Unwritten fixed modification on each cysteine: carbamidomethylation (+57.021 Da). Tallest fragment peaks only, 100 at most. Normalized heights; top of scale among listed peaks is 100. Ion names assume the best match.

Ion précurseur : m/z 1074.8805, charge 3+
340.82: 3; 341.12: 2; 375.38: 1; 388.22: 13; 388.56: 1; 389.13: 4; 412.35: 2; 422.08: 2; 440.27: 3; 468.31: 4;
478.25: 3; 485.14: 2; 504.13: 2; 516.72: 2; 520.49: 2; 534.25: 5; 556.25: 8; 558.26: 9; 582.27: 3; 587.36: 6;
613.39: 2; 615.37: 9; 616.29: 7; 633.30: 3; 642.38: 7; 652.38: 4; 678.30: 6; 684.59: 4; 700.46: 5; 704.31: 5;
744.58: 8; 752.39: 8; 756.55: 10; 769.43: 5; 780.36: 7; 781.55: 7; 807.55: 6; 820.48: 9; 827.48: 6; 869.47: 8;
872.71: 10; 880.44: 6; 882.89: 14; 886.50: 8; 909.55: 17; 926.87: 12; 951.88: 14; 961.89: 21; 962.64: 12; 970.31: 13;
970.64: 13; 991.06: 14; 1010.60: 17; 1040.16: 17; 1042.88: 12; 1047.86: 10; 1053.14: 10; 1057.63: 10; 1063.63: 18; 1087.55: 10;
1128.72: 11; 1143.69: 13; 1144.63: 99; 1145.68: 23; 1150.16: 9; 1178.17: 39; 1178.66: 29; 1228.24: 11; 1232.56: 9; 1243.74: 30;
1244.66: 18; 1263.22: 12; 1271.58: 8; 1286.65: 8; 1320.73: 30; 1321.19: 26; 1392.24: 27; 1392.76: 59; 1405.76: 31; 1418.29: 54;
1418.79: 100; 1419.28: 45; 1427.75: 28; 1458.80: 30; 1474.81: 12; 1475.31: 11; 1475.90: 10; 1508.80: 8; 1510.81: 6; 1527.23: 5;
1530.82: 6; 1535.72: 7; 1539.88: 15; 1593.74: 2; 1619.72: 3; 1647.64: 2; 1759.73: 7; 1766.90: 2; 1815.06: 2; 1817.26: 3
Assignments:
m/z 388.22: y3
m/z 615.37: y5
m/z 744.58: y6
m/z 1087.55: y9
m/z 1144.63: y10
m/z 1243.74: y11
m/z 882.89: y16++
m/z 1392.24: y26++
m/z 341.12: b3
m/z 440.27: b4
m/z 684.59: b6
m/z 886.50: b8
m/z 1143.69: b11
m/z 1458.80: b14
m/z 780.36: b15++
m/z 1759.73: b17
m/z 880.44: b17++
m/z 1040.16: b20++
m/z 1418.29: b27++
m/z 1474.81: b28++
m/z 869.47: b8-NH3
m/z 412.35: a4
m/z 1145.68: y10 M+1
Possible sequences:
1) LLNVPFAMADATTLTEAGYVGEDVENIIQK | 0.99
Modifications: none
Formula: C143H228N34O48S
Intensity explained: 31%
Backbone bonds with an ion: 15 of 29
Species: Acidithiobacillus caldus

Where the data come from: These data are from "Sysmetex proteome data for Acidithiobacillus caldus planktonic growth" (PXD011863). The sample comes from Acidithiobacillus caldus. Part of a biomining project studying planktonic and mineral-attached (biofilm) cells of acidophilic bacteria during chalcopyrite bioleaching, alone or in combinations and inoculation orders. This dataset holds proteomes of planktonic Acidithiobacillus caldus cells. Recorded for this sample: material: planktonic cells. Proteolysis was carried out with trypsin. Analysis was carried out on LTQ Orbitrap Elite. Fragment tolerance: 0.5 m/z.